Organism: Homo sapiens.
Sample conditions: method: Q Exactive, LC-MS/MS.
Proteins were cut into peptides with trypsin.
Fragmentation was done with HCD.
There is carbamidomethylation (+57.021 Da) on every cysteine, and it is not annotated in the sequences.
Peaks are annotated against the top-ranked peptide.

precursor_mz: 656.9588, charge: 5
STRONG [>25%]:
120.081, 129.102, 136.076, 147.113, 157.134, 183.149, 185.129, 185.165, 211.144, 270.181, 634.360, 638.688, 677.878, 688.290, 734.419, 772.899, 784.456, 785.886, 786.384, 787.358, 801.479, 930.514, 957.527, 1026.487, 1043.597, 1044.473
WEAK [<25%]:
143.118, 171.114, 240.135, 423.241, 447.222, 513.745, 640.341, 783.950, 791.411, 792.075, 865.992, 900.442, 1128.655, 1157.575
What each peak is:
129.102 y1-H2O
136.076 imm. Y
143.118 int AV-CO
147.113 y1
171.114 int AV
183.149 int IP-CO
211.144 int IP
270.181 int VLG
423.241 y11 3+
447.222 int PSYV
513.745 b10-H2O 2+
634.360 y11 2+
638.688 y17 3+
677.878 y12 2+
688.290 b6
734.419 y13 2+
783.950 y14 2+
784.456 y14 2+ 13C
787.358 b7
900.442 b8
957.527 y17 2+
1026.487 b10-H2O
1157.575 b11
Match: DSREEAVLGSIPLPSYVISPVAPEDRISRK [90%]
PTMs: none
Chemical formula: C144H238N40O47
Explained intensity: 66%
Cleavages seen: 10 of 29
Stretches of unproven order: D1-A6, G9-I11, P12-L13, P14-Y16, P20-R29